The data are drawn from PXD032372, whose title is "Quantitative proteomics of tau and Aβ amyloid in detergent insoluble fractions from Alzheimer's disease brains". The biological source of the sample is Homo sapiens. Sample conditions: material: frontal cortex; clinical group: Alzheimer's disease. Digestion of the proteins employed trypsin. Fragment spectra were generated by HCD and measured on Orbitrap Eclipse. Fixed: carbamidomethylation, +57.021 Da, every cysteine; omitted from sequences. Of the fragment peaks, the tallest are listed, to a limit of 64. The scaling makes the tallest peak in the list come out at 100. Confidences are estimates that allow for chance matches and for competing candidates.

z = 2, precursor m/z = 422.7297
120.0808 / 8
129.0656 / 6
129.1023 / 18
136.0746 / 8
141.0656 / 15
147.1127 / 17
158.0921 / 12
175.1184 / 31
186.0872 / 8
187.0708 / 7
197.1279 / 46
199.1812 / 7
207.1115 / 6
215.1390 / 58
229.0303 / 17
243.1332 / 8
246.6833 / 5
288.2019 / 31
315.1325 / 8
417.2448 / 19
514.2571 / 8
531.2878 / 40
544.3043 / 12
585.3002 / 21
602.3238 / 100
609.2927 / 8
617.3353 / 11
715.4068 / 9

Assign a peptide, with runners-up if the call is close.
- ELANEIR | high, 98%

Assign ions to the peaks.
175.1184 y1; 288.2019 y2; 417.2448 y3; 531.2878 y4; 602.3238 y5; 715.4068 y6; 243.1332 b2; 158.0921 y1-NH3; 514.2571 y4-NH3; 585.3002 y5-NH3; 215.1390 a2; 186.0872 internal AN

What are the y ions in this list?
y1, y2, y3, y4, y5 and y6.

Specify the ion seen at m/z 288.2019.
The identity of the m/z 288.2019 peak is y2: the last 2 residues (IR), charge 1+.

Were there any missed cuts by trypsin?
Missed cleavages: none.

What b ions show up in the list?
b2.